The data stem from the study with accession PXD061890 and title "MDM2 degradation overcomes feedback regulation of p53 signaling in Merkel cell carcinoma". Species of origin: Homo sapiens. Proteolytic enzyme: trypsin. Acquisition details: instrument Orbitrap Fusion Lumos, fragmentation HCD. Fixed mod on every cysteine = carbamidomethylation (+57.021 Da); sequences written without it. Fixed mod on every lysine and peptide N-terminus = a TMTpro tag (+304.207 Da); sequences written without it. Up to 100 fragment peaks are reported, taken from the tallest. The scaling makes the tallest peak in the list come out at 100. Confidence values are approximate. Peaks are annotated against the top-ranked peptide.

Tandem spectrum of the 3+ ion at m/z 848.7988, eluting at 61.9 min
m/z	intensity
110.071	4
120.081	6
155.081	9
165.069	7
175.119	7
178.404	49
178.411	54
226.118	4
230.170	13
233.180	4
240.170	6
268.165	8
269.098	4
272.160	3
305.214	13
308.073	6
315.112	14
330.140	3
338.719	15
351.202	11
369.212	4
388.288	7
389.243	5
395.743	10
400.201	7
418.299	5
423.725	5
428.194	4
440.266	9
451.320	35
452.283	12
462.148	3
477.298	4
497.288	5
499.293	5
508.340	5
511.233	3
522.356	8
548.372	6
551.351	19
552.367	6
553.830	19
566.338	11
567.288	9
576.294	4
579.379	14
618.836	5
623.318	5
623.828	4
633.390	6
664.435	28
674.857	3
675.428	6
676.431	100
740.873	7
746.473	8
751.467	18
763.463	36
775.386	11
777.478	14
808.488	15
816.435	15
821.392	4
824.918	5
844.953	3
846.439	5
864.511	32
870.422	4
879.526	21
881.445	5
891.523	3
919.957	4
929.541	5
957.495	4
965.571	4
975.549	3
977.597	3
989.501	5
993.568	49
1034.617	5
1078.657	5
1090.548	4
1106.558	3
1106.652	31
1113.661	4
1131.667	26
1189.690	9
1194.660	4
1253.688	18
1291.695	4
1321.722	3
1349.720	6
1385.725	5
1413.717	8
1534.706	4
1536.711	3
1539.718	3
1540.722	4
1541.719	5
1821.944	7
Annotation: [(451.32, "y1 +K"), (522.36, "y2 +A"), (579.38, "y3 +G"), (676.43, "y4 +P"), (338.72, "y4 2+"), (763.46, "y5 +S"), (864.51, "y6 +T"), (977.60, "y7 +L"), (1034.62, "y8 +G"), (1131.67, "y9 +P"), (566.34, "y9 2+"), (1291.70, "y10 +C"), (452.28, "b1 +F"), (551.35, "b2 +V"), (664.44, "b3 +L"), (751.47, "b4 +S"), (808.49, "b5 +G"), (879.53, "b6 +A"), (993.57, "b7 +N"), (1106.65, "b8 +I"), (1253.69, "b9 +M(+15.99)"), (1413.72, "b10 +C"), (1113.66, "y9-H2O"), (824.92, "y13-NH3 2+"), (975.55, "b7-H2O"), (1189.69, "b9-CH4SO"), (1349.72, "b10-CH4SO"), (965.57, "a7"), (1078.66, "a8"), (1385.73, "a10"), (155.08, "internal-PG"), (226.12, "internal-PGA"), (268.17, "internal-PGL"), (272.16, "internal-GLT"), (308.07, "internal-M(+15.99)C"), (315.11, "internal-CPG"), (330.14, "internal-SGAN"), (369.21, "internal-PGLT"), (428.19, "internal-CPGL"), (462.15, "internal-M(+15.99)CPG"), (120.08, "imm F"), (305.21, "cleaved tag")]
Best match: FVLSGANIM(+15.99)CPGLTSPGAK
Confidence: 99%
Runners-up: none close
Elemental formula: C100[13C]14H188N24[15N]4O32S2
Monoisotopic mass: 2543.3737 Da
Precursor mass error: +0.3 ppm
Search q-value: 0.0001
Precursor neutral mass: 2543.375 Da
Order not fixed by the main ion series: none